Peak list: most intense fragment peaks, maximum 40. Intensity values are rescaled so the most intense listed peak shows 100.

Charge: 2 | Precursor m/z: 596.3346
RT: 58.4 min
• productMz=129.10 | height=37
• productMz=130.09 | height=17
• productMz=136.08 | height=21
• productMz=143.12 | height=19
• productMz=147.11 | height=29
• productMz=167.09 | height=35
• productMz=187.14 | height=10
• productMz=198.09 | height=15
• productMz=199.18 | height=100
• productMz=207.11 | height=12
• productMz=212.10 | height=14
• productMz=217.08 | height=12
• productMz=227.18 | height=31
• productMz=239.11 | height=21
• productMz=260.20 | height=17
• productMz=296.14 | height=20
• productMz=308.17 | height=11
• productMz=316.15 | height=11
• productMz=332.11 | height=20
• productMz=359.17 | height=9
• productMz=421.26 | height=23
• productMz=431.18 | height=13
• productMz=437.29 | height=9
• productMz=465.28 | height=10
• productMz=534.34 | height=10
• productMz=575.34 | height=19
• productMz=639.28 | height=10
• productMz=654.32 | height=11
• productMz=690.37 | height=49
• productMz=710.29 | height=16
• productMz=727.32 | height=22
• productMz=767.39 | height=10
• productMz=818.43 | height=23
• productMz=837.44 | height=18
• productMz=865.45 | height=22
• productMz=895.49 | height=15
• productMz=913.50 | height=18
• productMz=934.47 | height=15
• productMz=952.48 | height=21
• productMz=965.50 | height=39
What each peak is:
147.11,y_1 +K
260.20,y_2 +L
818.43,y_7
965.50,y_8 +F
227.18,b_2 +LL
129.10,y_1-18
130.09,y_1-17
199.18,a_2
Putative peptide: LLFN[Deamidated]DVQTLK, probability 60%; alternatively LLFNDVQ[Deamidated]TLK, probability 10%
Neutral mass: 1190.655 Da

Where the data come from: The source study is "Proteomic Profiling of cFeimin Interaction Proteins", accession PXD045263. Sample organism: Homo sapiens. Conditions of this sample: strain: HSkMC; material: skeletal muscle cells; genotype: overexpression of Flag-tagged cFeimin; treatment: adenoviral infection; bait Flag-cFeimin; time: 48 h differentiation; extract: anti-Flag (DYKDDDK) agarose pull-down; fraction: gel region 50-75 kDa. Protein digestion was performed with trypsin. Instrument: Orbitrap Fusion, HCD.